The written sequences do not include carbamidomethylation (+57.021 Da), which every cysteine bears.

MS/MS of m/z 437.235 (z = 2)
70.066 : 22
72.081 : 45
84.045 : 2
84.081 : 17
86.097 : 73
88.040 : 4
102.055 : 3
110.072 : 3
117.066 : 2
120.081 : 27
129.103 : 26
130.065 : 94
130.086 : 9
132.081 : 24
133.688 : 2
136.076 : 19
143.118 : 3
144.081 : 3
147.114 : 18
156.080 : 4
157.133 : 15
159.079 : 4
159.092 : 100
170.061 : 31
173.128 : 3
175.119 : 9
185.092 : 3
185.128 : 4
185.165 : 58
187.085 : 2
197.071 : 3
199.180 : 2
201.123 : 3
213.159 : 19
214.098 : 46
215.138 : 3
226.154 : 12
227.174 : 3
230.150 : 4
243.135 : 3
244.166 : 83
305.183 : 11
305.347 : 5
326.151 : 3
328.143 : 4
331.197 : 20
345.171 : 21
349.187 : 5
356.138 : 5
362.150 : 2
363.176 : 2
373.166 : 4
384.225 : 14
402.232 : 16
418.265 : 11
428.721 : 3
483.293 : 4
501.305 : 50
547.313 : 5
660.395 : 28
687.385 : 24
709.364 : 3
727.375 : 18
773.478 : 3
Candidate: WWVASPK - high, 99%
Mods: none
Monoisotopic mass: 872.4545 Da
Explained intensity: 46%
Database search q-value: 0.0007
Protein match: Peptidase M20 dimerisation domain-containing protein (BJF96_g7025, A0A2J8DQE1)
Observed mass: 872.455 Da
Peak identities:
  70.066 imm P
  72.081 imm V
  84.081 imm K-NH3
  129.103 y1-H2O
  130.086 y1-NH3
  147.114 y1
  159.092 imm W
  185.092 internal-SP
  226.154 y2-H2O
  244.166 y2
  331.197 y3
  345.171 a2
  373.166 b2
  384.225 y4-H2O
  402.232 y4
  428.721 parent-NH3^2+
  483.293 y5-H2O
  501.305 y5
  687.385 y6

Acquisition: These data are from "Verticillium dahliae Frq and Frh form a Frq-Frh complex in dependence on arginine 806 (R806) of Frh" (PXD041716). Species of origin: Verticillium dahliae JR2. Protease used: trypsin. Mass spectrometer used: Q Exactive HF. Multiply charged fragments may be listed at their singly charged m/z, since the data were charge-deconvoluted.